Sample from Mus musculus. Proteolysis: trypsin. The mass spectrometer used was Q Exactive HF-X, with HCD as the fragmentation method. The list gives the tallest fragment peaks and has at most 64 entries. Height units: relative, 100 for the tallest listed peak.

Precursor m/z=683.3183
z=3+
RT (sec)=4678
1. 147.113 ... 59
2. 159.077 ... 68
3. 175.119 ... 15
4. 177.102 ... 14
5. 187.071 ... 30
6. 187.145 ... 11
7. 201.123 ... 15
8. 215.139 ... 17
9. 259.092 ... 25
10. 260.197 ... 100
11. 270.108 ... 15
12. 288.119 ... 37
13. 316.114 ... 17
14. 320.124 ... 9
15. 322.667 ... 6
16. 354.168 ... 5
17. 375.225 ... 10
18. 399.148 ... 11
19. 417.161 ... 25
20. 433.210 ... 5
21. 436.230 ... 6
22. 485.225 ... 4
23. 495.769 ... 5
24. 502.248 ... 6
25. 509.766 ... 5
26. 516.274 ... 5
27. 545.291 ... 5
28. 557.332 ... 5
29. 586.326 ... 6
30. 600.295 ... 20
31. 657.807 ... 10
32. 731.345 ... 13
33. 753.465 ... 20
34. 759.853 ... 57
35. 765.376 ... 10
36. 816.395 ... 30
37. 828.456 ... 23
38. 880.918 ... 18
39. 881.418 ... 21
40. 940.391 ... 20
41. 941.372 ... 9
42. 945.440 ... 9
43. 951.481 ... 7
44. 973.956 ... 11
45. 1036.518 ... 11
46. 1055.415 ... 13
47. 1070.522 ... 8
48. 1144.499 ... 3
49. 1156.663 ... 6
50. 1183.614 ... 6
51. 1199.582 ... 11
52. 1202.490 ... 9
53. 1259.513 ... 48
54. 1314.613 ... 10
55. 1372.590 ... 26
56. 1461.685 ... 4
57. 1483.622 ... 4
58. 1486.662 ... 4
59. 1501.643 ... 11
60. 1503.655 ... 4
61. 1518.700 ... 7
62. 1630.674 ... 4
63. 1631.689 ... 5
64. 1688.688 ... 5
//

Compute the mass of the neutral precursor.
2046.933 Da, from (m/z − 1.00728) × 3.

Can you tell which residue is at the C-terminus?
Residue: lysine (K).

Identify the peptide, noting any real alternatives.
TGEELGFDYGDRFWDIK (prob. 0.99)

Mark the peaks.
y1 (147.113); y2 (260.197); y3 (375.225); y8 (1036.518); y9 (1199.582); y9²⁺ (600.295); y10 (1314.613); y10²⁺ (657.807); y11 (1461.685); y11²⁺ (731.345); y12 (1518.700); y12²⁺ (759.853); y13²⁺ (816.395); y14²⁺ (880.918); y15²⁺ (945.440); y16²⁺ (973.956); b2 (159.077); b3 (288.119); b4 (417.161); b3-H2O (270.108); b4-H2O (399.148); internal-GE (187.071); internal-EE (259.092); internal-GEE (316.114); internal-GFD (320.124); internal-LGFD (433.210); y14²⁺ isotope (881.418)

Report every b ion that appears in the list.
b2, b3 and b4.

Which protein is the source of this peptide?
Histone-lysine N-methyltransferase EHMT2 (Ehmt2, Q9Z148), residues 1199 to 1215.